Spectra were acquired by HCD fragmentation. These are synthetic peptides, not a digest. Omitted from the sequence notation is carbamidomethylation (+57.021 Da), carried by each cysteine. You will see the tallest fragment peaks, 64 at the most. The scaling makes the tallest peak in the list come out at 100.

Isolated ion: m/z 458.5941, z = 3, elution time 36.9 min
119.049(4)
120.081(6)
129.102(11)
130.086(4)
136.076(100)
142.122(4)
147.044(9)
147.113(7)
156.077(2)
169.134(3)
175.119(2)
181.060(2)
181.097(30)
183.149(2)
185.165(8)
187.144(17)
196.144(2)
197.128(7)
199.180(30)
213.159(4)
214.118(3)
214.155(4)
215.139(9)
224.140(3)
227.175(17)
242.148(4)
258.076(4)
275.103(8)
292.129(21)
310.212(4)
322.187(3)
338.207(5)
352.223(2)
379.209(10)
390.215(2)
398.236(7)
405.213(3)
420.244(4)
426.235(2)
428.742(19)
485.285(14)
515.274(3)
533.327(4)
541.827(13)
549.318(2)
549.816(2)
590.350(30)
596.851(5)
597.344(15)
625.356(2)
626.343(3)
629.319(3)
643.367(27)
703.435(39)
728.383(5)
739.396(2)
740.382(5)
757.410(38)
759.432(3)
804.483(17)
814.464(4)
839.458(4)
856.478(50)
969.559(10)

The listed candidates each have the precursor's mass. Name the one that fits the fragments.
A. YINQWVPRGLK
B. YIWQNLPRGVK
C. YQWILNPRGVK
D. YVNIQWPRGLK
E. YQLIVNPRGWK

Pick E, YQLIVNPRGWK.

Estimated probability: 99%
Explained peaks: [(129.102, "y1-H2O"), (130.086, "y1-NH3"), (136.076, "imm Y"), (147.113, "y1"), (185.165, "int. IV-CO"), (199.180, "int. LI-CO"), (213.159, "int. IV"), (214.118, "int. VN"), (214.155, "int. QL-CO"), (227.175, "int. LI"), (242.148, "int. QL"), (275.103, "b2-NH3"), (292.129, "b2"), (322.187, "y5^2"), (379.209, "y6^2"), (390.215, "y3"), (405.213, "b3"), (428.742, "y7^2"), (485.285, "y8^2"), (541.827, "y9^2"), (597.344, "y10-NH3^2"), (626.343, "y5-NH3"), (643.367, "y5"), (740.382, "y6-NH3"), (757.410, "y6"), (839.458, "y7-NH3"), (856.478, "y7"), (969.559, "y8")]